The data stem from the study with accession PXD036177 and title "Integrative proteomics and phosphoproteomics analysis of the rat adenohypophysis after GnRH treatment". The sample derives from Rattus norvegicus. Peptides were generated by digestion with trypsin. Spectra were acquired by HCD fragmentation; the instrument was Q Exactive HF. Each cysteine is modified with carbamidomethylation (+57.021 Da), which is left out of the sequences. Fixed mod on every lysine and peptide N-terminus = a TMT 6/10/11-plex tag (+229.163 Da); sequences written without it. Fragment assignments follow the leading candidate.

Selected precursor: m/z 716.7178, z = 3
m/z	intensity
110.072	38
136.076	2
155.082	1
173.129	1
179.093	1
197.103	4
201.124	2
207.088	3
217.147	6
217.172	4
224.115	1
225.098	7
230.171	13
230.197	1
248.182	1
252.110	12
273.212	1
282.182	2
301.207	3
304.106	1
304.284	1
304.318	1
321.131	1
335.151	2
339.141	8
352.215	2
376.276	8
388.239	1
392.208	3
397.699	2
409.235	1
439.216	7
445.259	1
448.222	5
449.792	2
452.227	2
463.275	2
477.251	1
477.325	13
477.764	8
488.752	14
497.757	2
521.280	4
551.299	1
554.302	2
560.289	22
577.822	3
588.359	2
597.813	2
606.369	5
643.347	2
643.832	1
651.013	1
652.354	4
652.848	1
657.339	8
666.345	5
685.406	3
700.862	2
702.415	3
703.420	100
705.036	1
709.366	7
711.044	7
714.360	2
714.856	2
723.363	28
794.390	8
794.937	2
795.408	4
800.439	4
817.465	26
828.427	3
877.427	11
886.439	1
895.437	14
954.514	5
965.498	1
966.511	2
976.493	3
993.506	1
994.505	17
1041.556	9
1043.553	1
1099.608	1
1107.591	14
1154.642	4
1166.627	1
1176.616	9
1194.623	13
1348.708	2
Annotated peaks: y_1 +K = 376.276, y_2 +T = 477.325, y_3 +E = 606.369, y_4 +P = 703.420, y_4^2 = 352.215, y_5 +N = 817.465, y_5^2 = 409.235, y_6 +H = 954.514, y_6^2 = 477.764, y_7 +S = 1041.556, y_7^2 = 521.280, y_8 +I = 1154.642, y_8^2 = 577.822, y_12^2 = 794.937, b_1 +A = 301.207, b_2 +S = 388.239, b_3 +G = 445.259, b_4 +N[Deamidated] = 560.289, b_6 +YA = 794.390, b_7 +T = 895.437, b_8 +V = 994.505, b_9 +I = 1107.591, b_10 +S = 1194.623, b_11^2 +H = 666.345, y_3-H2O = 588.359, y_4-H2O = 685.406, y_5-NH3 = 800.439, b_7-H2O = 877.427, b_8-H2O = 976.493, b_10-H2O = 1176.616, b_11-H2O^2 = 657.339, b_12-H2O^2 = 714.360, b_12-NH3^2 = 714.856, a_1 = 273.212, a_8 = 966.511, a_10 = 1166.627, prec-NH3^3 = 711.044, internal TV-CO = 173.129, internal SH-CO = 197.103, internal TV = 201.124, internal SH-H2O = 207.088, internal HN-CO = 224.115, internal SH = 225.098, internal HN = 252.110, internal SHN-H2O = 321.131, internal SHN = 339.141, internal ISHN = 452.227, imm(H) = 110.072, imm(Y) = 136.076, tag ion = 230.171
Possible identities:
1) ASGN[Deamidated]YATVISHNPETK: very high
Mods: deamidation on N4 | Precursor mass error: +2.4 ppm | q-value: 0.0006 | Order taken from the database: Y5-A6